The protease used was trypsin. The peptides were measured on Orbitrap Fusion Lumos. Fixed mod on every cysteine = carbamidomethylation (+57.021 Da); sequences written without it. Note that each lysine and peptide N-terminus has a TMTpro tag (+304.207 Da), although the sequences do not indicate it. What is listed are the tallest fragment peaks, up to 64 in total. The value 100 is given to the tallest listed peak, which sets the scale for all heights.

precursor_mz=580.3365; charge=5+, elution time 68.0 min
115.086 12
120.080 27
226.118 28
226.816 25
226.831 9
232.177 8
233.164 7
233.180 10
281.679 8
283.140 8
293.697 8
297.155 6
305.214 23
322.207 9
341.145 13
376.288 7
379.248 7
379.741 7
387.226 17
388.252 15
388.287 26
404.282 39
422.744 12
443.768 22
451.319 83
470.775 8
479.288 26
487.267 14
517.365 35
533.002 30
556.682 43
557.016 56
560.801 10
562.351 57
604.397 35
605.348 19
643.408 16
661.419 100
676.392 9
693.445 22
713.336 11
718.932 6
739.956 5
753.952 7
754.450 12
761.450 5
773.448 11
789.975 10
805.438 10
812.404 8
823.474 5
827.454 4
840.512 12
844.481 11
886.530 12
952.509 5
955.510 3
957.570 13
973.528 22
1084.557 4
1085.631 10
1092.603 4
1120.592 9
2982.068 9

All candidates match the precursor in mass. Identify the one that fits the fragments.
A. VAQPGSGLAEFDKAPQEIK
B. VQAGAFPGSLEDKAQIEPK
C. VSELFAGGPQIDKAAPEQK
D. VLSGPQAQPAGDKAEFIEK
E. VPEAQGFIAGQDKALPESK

D, VLSGPQAQPAGDKAEFIEK. Matched b and y ions: 5 for A, 2 for B, 2 for C, 10 for D and 2 for E.

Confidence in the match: 99%
Fragment annotation: 661.419 = b(4); 451.319 = y(1); 562.351 = y(2)-H2O; 404.282 = b(1); 604.397 = b(3); 517.365 = b(2); 226.118 = internal-PQ; 120.080 = immonium F; 305.214 = tag ion; 693.445 = y(3); 643.408 = b(4)-H2O; 957.570 = b(7); 341.145 = internal-PAGD; 840.512 = y(4); 886.530 = b(6); 844.481 = internal-PAGDKA; 773.448 = internal-PAGDK; 1085.631 = b(8); 676.392 = internal-AGDK; 281.679 = y(2)-H2O++; 283.140 = internal-GPQ; 376.288 = a(1); 297.155 = internal-PQA